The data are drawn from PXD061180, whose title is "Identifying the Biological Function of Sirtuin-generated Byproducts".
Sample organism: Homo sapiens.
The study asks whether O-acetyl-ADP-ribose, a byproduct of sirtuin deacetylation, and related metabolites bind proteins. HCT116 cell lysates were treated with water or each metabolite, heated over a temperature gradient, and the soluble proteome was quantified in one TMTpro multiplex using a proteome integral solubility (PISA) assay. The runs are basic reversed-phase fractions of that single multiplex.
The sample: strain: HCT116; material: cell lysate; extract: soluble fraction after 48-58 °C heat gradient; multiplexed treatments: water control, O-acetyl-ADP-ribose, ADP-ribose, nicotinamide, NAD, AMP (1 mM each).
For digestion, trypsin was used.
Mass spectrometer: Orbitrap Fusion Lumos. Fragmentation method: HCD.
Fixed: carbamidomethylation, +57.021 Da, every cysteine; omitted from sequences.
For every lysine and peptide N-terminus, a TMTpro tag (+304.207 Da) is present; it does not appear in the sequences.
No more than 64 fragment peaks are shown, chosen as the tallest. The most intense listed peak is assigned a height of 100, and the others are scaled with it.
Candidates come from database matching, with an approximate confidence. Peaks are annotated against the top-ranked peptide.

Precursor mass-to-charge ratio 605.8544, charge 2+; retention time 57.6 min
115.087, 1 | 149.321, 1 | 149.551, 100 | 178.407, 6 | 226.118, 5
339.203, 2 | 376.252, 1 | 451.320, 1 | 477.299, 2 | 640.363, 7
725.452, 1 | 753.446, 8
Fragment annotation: 376.252 b1, 477.299 b2, 640.363 b3, 753.446 b4, 725.452 a4
Best candidate: ATYLPQLT
Match probability: 0.70
Runners-up: none